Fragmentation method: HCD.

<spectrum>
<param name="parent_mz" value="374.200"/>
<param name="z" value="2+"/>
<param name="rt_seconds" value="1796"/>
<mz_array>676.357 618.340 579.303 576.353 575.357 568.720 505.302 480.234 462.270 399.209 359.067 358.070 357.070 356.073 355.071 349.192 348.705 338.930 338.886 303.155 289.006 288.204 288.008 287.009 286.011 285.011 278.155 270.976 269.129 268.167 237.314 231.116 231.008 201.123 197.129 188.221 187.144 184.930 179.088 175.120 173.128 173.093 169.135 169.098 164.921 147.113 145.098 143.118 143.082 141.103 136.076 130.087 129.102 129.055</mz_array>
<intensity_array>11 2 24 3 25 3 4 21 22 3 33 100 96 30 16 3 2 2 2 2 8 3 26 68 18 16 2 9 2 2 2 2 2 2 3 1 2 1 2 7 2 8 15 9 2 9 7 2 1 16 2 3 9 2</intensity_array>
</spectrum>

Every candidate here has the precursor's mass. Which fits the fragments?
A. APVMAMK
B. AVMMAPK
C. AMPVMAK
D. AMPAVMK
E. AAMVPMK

APVMAMK, listed as A. Tally of matched b and y ions: 9 for A, 2 for B, 4 for C, 3 for D and 5 for E.

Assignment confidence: 99%
Peak labels: 579.30 y5 | 480.23 y4 | 141.10 a2 | 676.36 y6 | 147.11 y1 | 129.10 y1-18 | 169.10 b2 | 349.19 y3 | 130.09 y1-17 | 399.21 b4 | 268.17 b3 | 278.16 y2